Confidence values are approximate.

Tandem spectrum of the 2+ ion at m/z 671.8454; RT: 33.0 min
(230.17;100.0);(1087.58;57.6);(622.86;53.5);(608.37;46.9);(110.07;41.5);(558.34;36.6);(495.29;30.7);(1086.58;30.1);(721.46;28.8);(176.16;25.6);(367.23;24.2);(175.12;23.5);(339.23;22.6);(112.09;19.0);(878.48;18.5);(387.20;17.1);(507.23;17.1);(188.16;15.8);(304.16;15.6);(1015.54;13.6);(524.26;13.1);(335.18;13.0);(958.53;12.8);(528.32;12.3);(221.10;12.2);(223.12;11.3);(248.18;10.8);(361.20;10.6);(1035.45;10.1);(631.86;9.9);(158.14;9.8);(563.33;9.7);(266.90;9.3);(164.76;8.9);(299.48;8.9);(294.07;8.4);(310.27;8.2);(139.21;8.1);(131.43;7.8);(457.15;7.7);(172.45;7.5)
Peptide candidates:
* [TMT6plex]-HQLIHT[Phospho]RE | tentative
* [TMT6plex]-HQIIHT[Phospho]RE | tentative
These differ only by I and L, which have the same mass.
Observed mass: 1341.676 Da
Matched peaks for the first candidate:
mz,ion
110.07,imm. H
112.09,imm. R-NH3
230.17,tag ion
304.16,y2
339.23,a1
367.23,b1
387.20,y3-H3PO4
495.29,b2
524.26,y4-H3PO4
608.37,b3
622.86,parent-H3PO4^2+
721.46,b4
878.48,y7-H3PO4

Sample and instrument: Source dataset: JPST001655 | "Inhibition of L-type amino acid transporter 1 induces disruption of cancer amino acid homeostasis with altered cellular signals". The biological material was derived from Homo sapiens. Recorded for this sample: material: biliary tract cancer cells; strain: KKU-055; time: 30 min; extract: Fe(III)-IMAC phosphopeptide enrichment. Protein digestion was performed with trypsin. The spectra were recorded on Q Exactive.